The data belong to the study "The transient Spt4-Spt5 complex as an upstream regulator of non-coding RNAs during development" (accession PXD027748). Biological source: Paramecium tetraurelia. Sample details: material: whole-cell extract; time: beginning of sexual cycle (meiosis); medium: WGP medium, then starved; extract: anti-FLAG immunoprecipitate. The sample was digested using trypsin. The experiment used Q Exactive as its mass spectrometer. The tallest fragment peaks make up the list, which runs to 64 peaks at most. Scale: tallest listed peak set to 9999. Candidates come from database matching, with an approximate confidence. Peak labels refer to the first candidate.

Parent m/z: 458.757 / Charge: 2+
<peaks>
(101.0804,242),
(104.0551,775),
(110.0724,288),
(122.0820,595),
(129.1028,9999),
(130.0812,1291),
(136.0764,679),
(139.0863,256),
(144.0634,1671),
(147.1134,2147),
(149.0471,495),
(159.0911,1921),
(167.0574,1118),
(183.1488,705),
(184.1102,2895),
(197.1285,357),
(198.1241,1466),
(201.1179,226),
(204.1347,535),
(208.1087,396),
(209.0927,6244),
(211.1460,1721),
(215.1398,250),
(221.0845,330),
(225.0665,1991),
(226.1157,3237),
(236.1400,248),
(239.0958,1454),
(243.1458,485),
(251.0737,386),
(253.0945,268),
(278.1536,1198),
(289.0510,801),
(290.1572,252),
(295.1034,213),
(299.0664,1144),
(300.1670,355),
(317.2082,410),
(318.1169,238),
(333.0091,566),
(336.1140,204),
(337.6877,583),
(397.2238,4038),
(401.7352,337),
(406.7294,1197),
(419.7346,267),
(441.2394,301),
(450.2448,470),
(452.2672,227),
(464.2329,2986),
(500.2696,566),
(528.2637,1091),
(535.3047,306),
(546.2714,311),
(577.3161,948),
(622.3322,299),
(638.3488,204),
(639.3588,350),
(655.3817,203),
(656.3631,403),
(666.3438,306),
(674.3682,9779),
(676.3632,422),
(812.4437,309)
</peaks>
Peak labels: 104.0551 [immonium M] | 129.1028 [y(1)-H2O] | 147.1134 [y(1)] | 159.0911 [immonium W] | 226.1157 [b(2)-NH3] | 243.1458 [b(2)] | 278.1536 [y(2)] | 337.6877 [y(5)++] | 397.2238 [internal PLW] | 401.7352 [y(6)++] | 450.2448 [p-NH3++] | 464.2329 [y(3)] | 528.2637 [internal PLWM] | 577.3161 [y(4)] | 622.3322 [b(5)-NH3] | 639.3588 [b(5)] | 674.3682 [y(5)]
Top hit: NKPLWMK
Match confidence: firm, 99%
Also possible: n/a
Modifications: none
Monoisotopic mass: 915.5000 Da
Explained intensity: 54%
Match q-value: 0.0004
Neutral mass: 915.499 Da
Stretches of unproven order: none